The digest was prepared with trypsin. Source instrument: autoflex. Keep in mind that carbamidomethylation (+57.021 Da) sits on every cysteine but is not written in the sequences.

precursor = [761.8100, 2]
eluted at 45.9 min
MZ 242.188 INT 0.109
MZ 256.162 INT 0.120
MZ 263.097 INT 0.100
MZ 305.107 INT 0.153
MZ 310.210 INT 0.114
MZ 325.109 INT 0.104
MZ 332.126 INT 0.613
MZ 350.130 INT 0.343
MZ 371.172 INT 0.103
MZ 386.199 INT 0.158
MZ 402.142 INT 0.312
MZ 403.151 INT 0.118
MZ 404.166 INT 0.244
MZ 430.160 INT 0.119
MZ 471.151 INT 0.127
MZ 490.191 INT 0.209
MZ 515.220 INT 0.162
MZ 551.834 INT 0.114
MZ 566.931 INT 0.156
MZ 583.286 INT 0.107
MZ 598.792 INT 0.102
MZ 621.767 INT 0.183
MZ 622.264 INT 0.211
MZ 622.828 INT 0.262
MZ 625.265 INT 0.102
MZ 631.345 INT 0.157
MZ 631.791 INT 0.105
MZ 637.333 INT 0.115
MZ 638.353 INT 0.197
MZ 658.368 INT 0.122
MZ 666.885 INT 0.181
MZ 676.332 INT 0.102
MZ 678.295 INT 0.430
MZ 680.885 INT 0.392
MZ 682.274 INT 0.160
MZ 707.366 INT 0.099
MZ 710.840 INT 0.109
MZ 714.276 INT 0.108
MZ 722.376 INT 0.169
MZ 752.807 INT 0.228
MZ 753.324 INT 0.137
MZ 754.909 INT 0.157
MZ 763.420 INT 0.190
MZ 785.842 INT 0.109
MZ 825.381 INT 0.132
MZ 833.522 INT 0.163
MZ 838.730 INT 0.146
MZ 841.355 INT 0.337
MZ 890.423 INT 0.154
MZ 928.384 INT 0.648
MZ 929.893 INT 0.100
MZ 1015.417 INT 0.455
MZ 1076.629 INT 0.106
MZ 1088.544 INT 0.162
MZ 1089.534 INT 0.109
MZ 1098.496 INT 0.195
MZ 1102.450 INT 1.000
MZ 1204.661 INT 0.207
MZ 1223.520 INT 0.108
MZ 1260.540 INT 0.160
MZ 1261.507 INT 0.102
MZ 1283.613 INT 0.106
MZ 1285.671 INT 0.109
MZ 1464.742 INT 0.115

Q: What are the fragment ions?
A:
* 1102.450 = y9
* 928.384 = y7
* 332.126 = b3-18
* 1015.417 = y8
* 678.295 = y5
* 350.130 = b3
* 841.355 = y6
* 402.142 = y3
* 752.807 = prec-18^2
* 622.264 = y11-18^2 13C
* 490.191 = b5-18
* 621.767 = y11-18^2
* 515.220 = y4
* 682.274 = b7
* 1260.540 = y11

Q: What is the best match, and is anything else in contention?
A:
1. FDSASSSYYLDMH | 99%

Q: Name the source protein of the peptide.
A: GPI-anchor transamidase component PIGS (PIGS, Q96S52), residues 286 to 298.

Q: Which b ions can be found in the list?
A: b3 and b7.